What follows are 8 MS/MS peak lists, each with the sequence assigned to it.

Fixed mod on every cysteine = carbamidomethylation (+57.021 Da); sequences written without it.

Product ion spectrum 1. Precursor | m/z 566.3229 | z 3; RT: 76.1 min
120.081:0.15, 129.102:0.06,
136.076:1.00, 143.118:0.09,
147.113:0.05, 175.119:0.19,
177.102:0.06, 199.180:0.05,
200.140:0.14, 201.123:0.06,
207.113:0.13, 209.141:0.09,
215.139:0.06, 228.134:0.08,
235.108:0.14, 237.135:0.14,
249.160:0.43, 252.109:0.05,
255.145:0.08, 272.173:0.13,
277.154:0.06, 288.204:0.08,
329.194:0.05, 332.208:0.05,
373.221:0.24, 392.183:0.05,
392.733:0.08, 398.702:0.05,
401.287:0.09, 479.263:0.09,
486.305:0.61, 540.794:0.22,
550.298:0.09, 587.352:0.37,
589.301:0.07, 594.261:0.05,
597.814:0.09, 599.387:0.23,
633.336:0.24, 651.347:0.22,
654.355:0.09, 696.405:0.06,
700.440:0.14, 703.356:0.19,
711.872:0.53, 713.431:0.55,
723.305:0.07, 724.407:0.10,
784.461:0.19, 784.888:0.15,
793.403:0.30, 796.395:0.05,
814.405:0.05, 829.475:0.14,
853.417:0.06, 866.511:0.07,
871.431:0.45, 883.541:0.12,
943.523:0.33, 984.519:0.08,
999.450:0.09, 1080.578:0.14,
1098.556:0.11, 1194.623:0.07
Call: HVLEATYGINIITPR
Posterior probability: 0.99
Modifications: none
Bonds covered: 12 of 14
Taxon: Homo sapiens
Observed mass: 1695.947 Da
Residues whose order the peaks leave open: H1-V2, L3-E4
Matched peaks: immonium Y at 136.076 | y4 at 486.305 | y6 at 713.431 | b8 at 871.431 | y3 at 373.221 | b6-H2O at 633.336 | y5 at 599.387 | b6 at 651.347 | y1 at 175.119 | b2 at 237.135 | internal-IN-CO at 200.140 | y2 at 272.173 | y8 at 883.541 | b10 at 1098.556 | b12-NH3++ at 654.355 | a2 at 209.141 | b5 at 550.298 | b11-NH3++ at 597.814 | b4 at 479.263 | y2-NH3 at 255.145 | internal-IN at 228.134 | b9 at 984.519 | y8-NH3 at 866.511 | b11-NH3 at 1194.623 | b8-H2O at 853.417 | y6-NH3 at 696.405 | internal-IT at 215.139 | b7-H2O at 796.395 | b7 at 814.405 | b3-H2O at 332.208 | b7-H2O++ at 398.702

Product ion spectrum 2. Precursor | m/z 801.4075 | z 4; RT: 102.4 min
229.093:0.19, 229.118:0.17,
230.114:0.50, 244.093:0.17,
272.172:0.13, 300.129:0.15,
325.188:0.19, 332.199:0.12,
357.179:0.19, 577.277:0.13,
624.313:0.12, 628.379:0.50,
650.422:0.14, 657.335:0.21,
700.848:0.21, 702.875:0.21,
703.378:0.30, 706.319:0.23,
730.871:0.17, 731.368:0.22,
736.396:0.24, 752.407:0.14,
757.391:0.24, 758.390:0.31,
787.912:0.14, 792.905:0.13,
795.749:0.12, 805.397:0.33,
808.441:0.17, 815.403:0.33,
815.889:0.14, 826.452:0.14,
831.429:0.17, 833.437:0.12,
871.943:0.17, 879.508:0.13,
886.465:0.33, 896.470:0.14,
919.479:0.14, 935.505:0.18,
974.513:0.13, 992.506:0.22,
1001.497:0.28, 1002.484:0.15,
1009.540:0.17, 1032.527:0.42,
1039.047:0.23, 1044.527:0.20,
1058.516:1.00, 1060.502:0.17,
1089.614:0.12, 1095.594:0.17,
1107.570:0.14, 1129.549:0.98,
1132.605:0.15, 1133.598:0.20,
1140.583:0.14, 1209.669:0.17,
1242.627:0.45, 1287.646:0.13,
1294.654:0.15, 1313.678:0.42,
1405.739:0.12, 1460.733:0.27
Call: TQALM[Oxidation]LHIDSFIENLFALAGDEEPEVRK
Posterior probability: 0.90
Modifications: oxidation on M5
Bonds covered: 12 of 27
Taxon: Homo sapiens
Observed mass: 3201.601 Da
Residues whose order the peaks leave open: T1-Q2, A3-S10, F11-E13, P24-K28
Matched peaks: y9 at 1058.516 | y10 at 1129.549 | b2 at 230.114 | y5 at 628.379 | y11 at 1242.627 | y12 at 1313.678 | b14++ at 815.403 | y7 at 886.465 | b13++ at 758.390 | y8 at 1001.497 | y13 at 1460.733 | y18++ at 1039.047 | y13++ 13C at 731.368 | y12++ at 657.335 | internal-IEN at 357.179 | internal-EN at 244.093 | y13++ at 730.871 | internal-ID at 229.118 | b15++ at 871.943 | internal-LFA at 332.199

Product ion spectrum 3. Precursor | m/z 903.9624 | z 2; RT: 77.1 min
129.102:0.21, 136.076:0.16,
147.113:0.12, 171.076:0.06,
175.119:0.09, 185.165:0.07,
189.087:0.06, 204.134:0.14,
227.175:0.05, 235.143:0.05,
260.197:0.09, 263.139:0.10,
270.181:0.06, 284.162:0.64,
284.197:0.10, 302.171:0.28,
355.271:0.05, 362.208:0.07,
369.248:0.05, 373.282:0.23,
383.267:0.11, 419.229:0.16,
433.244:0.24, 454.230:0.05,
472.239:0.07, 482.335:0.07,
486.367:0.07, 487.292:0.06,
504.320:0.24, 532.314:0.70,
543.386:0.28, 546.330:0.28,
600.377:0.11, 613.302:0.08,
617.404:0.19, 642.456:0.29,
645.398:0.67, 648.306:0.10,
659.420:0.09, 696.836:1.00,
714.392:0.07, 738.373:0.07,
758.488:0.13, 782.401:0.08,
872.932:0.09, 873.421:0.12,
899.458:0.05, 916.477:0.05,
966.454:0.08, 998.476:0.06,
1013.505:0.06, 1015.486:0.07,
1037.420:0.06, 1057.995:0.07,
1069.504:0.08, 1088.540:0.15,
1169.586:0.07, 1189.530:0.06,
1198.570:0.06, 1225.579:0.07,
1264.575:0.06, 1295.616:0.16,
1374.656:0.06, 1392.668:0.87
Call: STLLPPEASEGSSSFLGK
Posterior probability: 0.99
Modifications: none
Bonds covered: 11 of 17
Taxon: Homo sapiens
Observed mass: 1805.910 Da
Residues whose order the peaks leave open: S1-T2, S9-E10, G11-S12, S13-L16
Matched peaks: y14++ at 696.836 | y14 at 1392.668 | b3-H2O at 284.162 | b3 at 302.171 | y1-H2O at 129.102 | y13 at 1295.616 | y2 at 204.134 | y1 at 147.113 | y13++ at 648.306 | y8 at 782.401 | y11 at 1069.504 | b12 at 1169.586 | y10 at 998.476 | y12 at 1198.570 | y14-H2O at 1374.656 | b2-H2O at 171.076 | b2 at 189.087

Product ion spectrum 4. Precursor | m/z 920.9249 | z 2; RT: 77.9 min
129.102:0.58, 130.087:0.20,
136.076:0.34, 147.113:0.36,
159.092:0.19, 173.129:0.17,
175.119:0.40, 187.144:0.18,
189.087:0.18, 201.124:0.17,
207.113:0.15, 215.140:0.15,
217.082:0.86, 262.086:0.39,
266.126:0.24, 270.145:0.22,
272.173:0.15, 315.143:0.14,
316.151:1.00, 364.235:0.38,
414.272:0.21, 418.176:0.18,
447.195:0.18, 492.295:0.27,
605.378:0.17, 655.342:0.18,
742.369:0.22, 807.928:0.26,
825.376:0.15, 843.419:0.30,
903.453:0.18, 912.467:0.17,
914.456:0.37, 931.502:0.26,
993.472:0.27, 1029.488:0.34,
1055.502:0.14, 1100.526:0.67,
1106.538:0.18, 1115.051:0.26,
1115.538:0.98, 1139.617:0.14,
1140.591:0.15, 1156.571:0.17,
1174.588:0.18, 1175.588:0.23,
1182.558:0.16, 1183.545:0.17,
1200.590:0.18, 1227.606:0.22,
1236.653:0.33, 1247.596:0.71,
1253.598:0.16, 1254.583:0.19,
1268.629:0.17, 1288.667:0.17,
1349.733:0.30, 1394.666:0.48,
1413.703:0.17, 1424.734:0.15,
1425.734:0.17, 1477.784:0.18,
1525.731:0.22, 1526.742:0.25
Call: SEVMFFADATSHLEEK
Posterior probability: 0.99
Modifications: none
Bonds covered: 11 of 15
Taxon: Homo sapiens
Observed mass: 1839.835 Da
Residues whose order the peaks leave open: S1-E2, H12-E15
Matched peaks: b3 at 316.151 | b2 at 217.082 | y11 at 1247.596 | y10 at 1100.526 | y1-H2O at 129.102 | y12 at 1394.666 | y8 at 914.456 | y1 at 147.113 | y9 at 1029.488 | y7 at 843.419 | y6 at 742.369 | y1-NH3 at 130.087 | a2 at 189.087 | b4 at 447.195 | y5 at 655.342

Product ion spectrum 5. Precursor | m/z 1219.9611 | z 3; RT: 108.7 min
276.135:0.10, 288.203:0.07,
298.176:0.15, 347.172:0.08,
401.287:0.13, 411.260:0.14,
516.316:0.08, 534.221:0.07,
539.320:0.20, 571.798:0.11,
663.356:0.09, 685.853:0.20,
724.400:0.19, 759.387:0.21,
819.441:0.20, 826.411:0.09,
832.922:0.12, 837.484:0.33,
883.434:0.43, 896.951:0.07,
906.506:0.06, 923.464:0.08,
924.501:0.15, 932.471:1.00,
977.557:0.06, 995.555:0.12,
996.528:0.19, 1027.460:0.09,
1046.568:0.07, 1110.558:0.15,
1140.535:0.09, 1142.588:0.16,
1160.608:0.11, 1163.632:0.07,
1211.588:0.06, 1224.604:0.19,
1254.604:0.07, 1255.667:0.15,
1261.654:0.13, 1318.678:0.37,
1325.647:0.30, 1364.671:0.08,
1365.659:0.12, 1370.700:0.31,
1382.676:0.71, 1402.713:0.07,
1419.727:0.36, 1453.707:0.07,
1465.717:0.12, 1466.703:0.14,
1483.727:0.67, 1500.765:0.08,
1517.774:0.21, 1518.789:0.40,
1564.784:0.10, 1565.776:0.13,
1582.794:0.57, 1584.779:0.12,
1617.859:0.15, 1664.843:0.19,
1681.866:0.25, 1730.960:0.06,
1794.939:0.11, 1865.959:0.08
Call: SPLLQGGALSAM[Oxidation]LDFFQALVVTGTNNLGYM[Oxidation]DLLR
Posterior probability: 0.95
Modifications: oxidation on M12 and oxidation on M30
Bonds covered: 27 of 33
Taxon: Homo sapiens
Observed mass: 3656.861 Da
Residues whose order the peaks leave open: S1-L3, G6-A8, S10-A11, L33-R34
Matched peaks: y12 at 1382.676 | y13 at 1483.727 | y14 at 1582.794 | y7 at 883.434 | y14-CH4SO at 1518.789 | y12-CH4SO at 1318.678 | y13-CH4SO at 1419.727 | b9 at 837.484 | b14 at 1370.700 | y11 at 1325.647 | y15 at 1681.866 | b15 at 1517.774 | y7-CH4SO at 819.441 | b5 at 539.320 | b16 at 1664.843 | y10 at 1224.604 | y8 at 996.528 | b8 at 724.400 | b12 at 1142.588 | b3 at 298.176 | y15-CH4SO at 1617.859 | y9 at 1110.558 | b13 at 1255.667 | y13-NH3 at 1466.703 | b4 at 411.260 | y14-NH3 at 1565.776 | y11-CH4SO at 1261.654 | y3 at 401.287 | b11 at 995.555 | y15-NH3++ at 832.922 | y13-H2O at 1465.717 | y12-NH3 at 1365.659 | y16 at 1794.939 | y10-CH4SO at 1160.608 | y14-H2O at 1564.784 | internal-FQ at 276.135 | y6 at 826.411 | y5 at 663.356 | y4 at 516.316 | internal-FQA at 347.172 | y17 at 1865.959 | y12-H2O at 1364.671 | y2 at 288.203 | y9-CH4SO at 1046.568 | b11-H2O at 977.557 | b10-H2O at 906.506

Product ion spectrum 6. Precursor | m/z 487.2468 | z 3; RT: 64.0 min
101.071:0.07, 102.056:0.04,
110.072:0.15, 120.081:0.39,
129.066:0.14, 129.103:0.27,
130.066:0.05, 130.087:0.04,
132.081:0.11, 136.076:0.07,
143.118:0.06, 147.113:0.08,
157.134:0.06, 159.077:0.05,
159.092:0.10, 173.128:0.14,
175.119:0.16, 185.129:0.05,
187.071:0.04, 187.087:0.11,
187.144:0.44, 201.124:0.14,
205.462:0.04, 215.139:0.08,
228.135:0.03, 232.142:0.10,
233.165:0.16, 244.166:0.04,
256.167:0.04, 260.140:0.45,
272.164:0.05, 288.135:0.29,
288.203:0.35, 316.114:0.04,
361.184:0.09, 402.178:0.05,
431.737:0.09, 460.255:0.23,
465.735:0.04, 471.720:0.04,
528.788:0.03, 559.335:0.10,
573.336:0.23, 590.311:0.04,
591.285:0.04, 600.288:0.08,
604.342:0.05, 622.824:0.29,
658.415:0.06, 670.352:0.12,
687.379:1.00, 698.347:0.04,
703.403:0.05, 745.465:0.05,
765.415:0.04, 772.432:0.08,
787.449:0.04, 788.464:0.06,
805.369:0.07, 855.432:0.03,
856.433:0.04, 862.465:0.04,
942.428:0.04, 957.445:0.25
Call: FIGSLHSYSFSSK
Posterior probability: 0.90
Modifications: none
Bonds covered: 4 of 12
Taxon: Homo sapiens
Observed mass: 1458.719 Da
Residues whose order the peaks leave open: F1-I2, G3-L5, S7-S12
Matched peaks: immonium F at 120.081 | y1-H2O at 129.103 | a2 at 233.165 | immonium H at 110.072 | y1 at 147.113 | y11++ at 600.288 | immonium Y at 136.076 | y7 at 805.369 | y8++ at 471.720 | y11-H2O++ at 591.285 | y1-NH3 at 130.087 | y8 at 942.428

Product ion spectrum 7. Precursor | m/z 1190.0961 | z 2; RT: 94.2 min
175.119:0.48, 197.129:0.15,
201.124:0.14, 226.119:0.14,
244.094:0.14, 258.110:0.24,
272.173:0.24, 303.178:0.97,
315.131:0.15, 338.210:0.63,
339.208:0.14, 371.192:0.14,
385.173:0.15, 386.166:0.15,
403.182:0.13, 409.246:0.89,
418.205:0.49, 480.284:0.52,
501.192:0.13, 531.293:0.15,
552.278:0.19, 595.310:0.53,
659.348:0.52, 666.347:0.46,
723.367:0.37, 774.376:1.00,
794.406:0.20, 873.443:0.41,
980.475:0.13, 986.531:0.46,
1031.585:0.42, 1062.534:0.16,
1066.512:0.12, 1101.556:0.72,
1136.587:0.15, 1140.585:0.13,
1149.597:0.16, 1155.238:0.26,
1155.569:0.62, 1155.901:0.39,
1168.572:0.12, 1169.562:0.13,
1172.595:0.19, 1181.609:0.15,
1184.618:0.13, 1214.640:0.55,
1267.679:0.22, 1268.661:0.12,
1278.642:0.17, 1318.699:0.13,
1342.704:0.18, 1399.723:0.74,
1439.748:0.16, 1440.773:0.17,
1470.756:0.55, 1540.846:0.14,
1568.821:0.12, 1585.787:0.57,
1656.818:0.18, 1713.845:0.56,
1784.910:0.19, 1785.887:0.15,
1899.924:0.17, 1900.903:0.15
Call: [Gln->pyro-Glu]-QILAADAGADAGQLDLVDQIDQR
Posterior probability: 0.99
Modifications: cyclisation to pyroglutamate on the N-terminus
Bonds covered: 20 of 22
Taxon: Homo sapiens
Observed mass: 2378.178 Da
Residues whose order the peaks leave open: Q1-L3
Matched peaks: y6 at 774.376 | y2 at 303.178 | b4 at 409.246 | y12 at 1399.723 | y9 at 1101.556 | b3 at 338.210 | y14 at 1585.787 | y16 at 1713.845 | y13 at 1470.756 | y10 at 1214.640 | b6 at 595.310 | y5 at 659.348 | b5 at 480.284 | y3 at 418.205 | y1 at 175.119 | b7 at 666.347 | y8 at 986.531 | y7 at 873.443 | b8 at 723.367 | internal-AAD at 258.110 | b9 at 794.406 | y11 at 1342.704 | y15 at 1656.818 | y18 at 1899.924 | b14 at 1278.642 | internal-ADAG at 315.131 | y4 at 531.293 | a2 at 197.129 | internal-LAAD at 371.192 | internal-DQ at 244.094 | b11 at 980.475

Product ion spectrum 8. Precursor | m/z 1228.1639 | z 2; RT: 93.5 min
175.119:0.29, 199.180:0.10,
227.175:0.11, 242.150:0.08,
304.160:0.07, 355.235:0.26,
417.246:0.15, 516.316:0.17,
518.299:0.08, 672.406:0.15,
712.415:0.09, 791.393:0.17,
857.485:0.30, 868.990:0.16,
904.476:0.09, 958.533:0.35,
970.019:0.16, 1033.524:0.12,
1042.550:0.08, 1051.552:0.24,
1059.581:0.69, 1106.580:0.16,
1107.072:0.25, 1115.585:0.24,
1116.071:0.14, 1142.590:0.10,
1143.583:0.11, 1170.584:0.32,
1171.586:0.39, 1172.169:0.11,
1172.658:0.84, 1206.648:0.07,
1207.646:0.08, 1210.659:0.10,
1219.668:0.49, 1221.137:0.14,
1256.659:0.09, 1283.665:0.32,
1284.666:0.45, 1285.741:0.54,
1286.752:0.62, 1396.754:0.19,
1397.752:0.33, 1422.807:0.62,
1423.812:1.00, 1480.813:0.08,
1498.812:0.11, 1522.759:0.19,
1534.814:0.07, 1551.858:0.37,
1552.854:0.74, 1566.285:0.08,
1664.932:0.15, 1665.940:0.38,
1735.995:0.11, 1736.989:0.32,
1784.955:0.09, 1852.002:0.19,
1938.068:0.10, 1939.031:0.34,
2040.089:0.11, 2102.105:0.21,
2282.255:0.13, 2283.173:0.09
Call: LLQYSDALEHLLTTGQGVVLER
Posterior probability: 0.99
Modifications: none
Bonds covered: 16 of 21
Taxon: Homo sapiens
Observed mass: 2454.313 Da
Residues whose order the peaks leave open: S5-A7, G15-Q16, G17-V18
Matched peaks: y13 13C at 1423.812 | y11 at 1172.658 | y10 at 1059.581 | y12 13C at 1286.752 | y13 at 1422.807 | y12 at 1285.741 | b11 13C at 1284.666 | b10 13C at 1171.586 | y14 at 1551.858 | y9 at 958.533 | b10 at 1170.584 | b11 at 1283.665 | y8 at 857.485 | y1 at 175.119 | b3 at 355.235 | y20-NH3++ 13C at 1107.072 | b12 at 1396.754 | y4 at 516.316 | b7 at 791.393 | y20-NH3++ at 1106.580 | y15 at 1664.932 | y6 at 672.406 | y3 at 417.246 | b9 at 1033.524 | a10 13C at 1143.583 | b2 at 227.175 | a2 at 199.180 | a10 at 1142.590 | b8 at 904.476 | internal-LQ at 242.150 | y10-NH3 at 1042.550 | b4 at 518.299 | y2 at 304.160 | y14-NH3 at 1534.814

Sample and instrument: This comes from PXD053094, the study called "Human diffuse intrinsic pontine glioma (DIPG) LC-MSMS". The sample is from Homo sapiens. Conditions of this sample: material: anti-Flag immunoprecipitate from whole-cell lysate; extract: Flag affinity pull-down, SDS-PAGE gel bands. Proteolysis: trypsin. Fragment spectra were generated by HCD and measured on Q Exactive HF.